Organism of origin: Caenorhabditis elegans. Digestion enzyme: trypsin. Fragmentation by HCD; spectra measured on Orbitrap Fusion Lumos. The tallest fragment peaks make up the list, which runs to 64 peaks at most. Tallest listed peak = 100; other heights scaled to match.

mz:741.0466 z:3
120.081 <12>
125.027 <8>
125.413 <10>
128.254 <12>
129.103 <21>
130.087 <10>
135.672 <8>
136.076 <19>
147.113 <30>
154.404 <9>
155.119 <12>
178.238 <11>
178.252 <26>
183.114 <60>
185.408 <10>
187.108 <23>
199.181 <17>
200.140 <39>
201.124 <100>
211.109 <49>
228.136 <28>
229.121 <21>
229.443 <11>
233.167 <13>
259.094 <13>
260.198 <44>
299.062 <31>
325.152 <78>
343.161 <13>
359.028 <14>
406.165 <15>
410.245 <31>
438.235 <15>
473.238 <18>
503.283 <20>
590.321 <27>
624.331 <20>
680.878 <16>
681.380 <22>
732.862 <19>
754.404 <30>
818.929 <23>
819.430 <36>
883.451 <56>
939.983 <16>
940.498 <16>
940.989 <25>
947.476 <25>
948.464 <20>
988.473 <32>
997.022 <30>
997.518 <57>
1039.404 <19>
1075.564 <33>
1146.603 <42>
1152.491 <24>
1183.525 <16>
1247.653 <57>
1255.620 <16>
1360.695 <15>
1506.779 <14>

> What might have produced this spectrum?
* EVNLEEFITAKDELSGADIK (0.99)

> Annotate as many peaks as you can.
120.081 imm(F) | 129.103 y1-H2O | 130.087 y1-NH3 | 147.113 y1 | 200.140 internal AK | 201.124 a2 | 211.109 b2-H2O | 228.136 internal NL | 229.121 b2 | 259.094 internal EE | 260.198 y2 | 325.152 b3-H2O | 343.161 b3 | 406.165 internal EEF | 438.235 b4-H2O | 503.283 y5 | 590.321 y6 | 624.331 y12^2 | 680.878 y13^2 | 681.380 y13^2+i | 754.404 y14^2 | 818.929 y15^2 | 819.430 y15^2+i | 883.451 y16^2 | 939.983 y17^2 | 947.476 y9 | 997.022 y18^2 | 997.518 y18^2+i | 1075.564 y10 | 1146.603 y11 | 1247.653 y12